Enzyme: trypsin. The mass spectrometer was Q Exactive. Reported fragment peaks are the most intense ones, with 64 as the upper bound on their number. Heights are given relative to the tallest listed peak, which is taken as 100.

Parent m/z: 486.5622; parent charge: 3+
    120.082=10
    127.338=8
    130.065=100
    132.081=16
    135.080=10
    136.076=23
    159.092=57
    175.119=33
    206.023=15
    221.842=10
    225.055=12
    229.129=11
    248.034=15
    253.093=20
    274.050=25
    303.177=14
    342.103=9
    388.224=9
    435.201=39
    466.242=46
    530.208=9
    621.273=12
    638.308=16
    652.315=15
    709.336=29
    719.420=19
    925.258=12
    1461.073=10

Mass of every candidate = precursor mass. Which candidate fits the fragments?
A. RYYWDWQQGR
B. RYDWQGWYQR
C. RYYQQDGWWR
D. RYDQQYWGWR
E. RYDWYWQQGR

(B)
How many b and y ions match? 1 for A, 7 for B, 1 for C, 2 for D and 3 for E.

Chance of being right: 0.99
Assigned peaks: 136.08 Imm-Y | 159.09 Imm-W | 175.12 y1 | 303.18 y2 | 435.20 b3 | 466.24 y3 | 621.27 b4 | 652.32 y4 | 709.34 y5